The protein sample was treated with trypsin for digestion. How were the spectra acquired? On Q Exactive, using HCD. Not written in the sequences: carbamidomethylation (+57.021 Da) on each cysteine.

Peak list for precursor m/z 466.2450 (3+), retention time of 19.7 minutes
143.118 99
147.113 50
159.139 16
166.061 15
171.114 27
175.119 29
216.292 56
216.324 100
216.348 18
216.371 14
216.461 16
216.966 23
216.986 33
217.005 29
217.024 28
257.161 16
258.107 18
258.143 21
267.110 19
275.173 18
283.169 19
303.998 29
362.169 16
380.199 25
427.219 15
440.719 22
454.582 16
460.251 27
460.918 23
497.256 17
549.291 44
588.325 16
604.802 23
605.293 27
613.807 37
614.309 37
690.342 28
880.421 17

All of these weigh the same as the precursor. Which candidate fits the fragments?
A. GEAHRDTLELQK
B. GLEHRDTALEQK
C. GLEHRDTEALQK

The answer is GLEHRDTALEQK, option B. The b and y ion matches total 5 for A, 9 for B and 6 for C.

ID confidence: 99%
Fragment ions:
| m/z | ion |
|---|---|
| 143.118 | a(2) |
| 147.113 | y(1) |
| 549.291 | y(9)++ |
| 614.309 | y(10)++ isotope |
| 613.807 | y(10)++ |
| 690.342 | b(6)-H2O |
| 171.114 | b(2) |
| 605.293 | y(10)-NH3++ |
| 604.802 | y(10)-H2O++ |
| 440.719 | b(8)++ |
| 258.143 | y(2)-NH3 |
| 267.110 | internal EH |
| 275.173 | y(2) |
| 258.107 | internal EQ |
| 497.256 | b(9)++ |
| 880.421 | b(8) |
| 257.161 | y(2)-H2O |
| 588.325 | y(5) |